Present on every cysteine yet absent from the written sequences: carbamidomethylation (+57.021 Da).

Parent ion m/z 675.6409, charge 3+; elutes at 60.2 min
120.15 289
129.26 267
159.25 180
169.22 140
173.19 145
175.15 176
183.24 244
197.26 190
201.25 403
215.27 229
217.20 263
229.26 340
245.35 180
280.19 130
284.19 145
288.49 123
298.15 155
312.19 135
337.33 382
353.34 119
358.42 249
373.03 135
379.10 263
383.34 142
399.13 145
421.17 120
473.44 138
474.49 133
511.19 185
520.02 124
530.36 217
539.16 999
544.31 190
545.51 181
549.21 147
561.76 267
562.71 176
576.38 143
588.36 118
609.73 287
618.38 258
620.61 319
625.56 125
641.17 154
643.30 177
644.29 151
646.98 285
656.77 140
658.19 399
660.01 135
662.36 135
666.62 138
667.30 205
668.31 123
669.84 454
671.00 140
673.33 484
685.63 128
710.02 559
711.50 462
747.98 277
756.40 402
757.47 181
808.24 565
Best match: unassigned

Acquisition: The sample comes from Mus musculus. The sample: material: retina; genotype: RhoP23H/WT heterozygous; health: retinitis pigmentosa model (autosomal dominant). Proteins were subjected to digestion with trypsin. Measured on Orbitrap Fusion Lumos (HCD). Fragment tolerance: 0.5 m/z.